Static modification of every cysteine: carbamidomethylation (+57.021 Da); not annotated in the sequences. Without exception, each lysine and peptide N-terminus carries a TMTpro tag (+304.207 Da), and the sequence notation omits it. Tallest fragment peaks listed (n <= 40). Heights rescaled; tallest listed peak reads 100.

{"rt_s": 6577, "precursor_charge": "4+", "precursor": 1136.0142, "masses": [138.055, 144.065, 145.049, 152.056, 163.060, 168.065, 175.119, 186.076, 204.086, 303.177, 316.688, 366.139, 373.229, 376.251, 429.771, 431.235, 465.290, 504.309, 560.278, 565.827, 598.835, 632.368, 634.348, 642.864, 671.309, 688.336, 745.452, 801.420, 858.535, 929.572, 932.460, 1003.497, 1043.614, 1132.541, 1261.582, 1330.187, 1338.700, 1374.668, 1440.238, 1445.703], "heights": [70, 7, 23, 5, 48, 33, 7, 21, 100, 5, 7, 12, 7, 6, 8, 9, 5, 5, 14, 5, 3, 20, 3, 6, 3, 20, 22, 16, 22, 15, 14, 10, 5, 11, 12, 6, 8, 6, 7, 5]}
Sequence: AQQLLAN[+1864.6342]STALEEAMLQEQQR - 90%
Modified residues: an N-glycan of composition HexNAc2Hex9 on N7; Calculated mass: 4540.0215 Da; Precursor mass error: +1.4 ppm; Cleavages seen: 19 of 20; Protein: Laminin subunit alpha-5 (LAMA5, O15230); Location: 2562-2582; Measured neutral mass: 4540.028 Da; Residues whose order the peaks leave open: S8-T9
Ions assigned:
175.12: y1 +R
303.18: y2 +Q
431.24: y3 +Q
560.28: y4 +E
688.34: y5 +Q
801.42: y6 +L
932.46: y7 +M
1003.50: y8 +A
1132.54: y9 +E
1261.58: y10 +E
1374.67: y11 +L
1445.70: y12 +A
376.25: b1 +A
504.31: b2 +Q
632.37: b3 +Q
745.45: b4 +L
858.54: b5 +L
929.57: b6 +A
1043.61: b7 +N
671.31: y5-NH3
138.06: HexNAc fragment
144.07: HexNAc fragment
168.07: HexNAc-2H2O
186.08: HexNAc-H2O
204.09: HexNAc
366.14: HexHexNAc
1338.70: Y0++
1440.24: Y1++

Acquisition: Taxonomy: Homo sapiens. Digestion protease: trypsin. Fragment spectra were generated by HCD and measured on Orbitrap Exploris 480.